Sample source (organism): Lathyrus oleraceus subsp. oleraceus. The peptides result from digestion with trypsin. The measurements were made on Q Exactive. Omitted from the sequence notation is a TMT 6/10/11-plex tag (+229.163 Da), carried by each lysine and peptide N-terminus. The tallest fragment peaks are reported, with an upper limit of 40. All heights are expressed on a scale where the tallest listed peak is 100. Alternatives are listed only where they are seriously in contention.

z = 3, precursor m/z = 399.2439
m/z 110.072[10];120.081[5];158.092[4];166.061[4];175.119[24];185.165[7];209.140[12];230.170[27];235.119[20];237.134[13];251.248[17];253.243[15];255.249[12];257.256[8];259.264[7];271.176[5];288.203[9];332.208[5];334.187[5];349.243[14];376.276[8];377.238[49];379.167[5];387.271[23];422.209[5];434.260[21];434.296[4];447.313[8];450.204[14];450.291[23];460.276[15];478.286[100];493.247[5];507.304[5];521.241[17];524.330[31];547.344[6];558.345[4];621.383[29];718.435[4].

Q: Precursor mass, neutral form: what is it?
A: Taking the proton mass 1.00728 off the m/z and then multiplying by 3 gives 1194.710 Da.

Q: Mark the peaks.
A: {"175.119": "y1 +R", "288.203": "y2 +I", "387.271": "y3 +V", "524.330": "y4 +H", "621.383": "y5 +P", "718.435": "y6 +P", "377.238": "b1 +F", "478.286": "b2 +T", "158.092": "y1-17", "271.176": "y2-17", "507.304": "y4-17", "460.276": "b2-18", "349.243": "a1", "450.291": "a2", "547.344": "a3", "209.140": "int. HV-28", "235.119": "int. PH", "237.134": "int. HV", "334.187": "int. PHV", "110.072": "immonium H", "120.081": "immonium F", "230.170": "cleaved tag"}

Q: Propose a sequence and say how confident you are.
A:
- FTPPHVIR (near certain, 99%)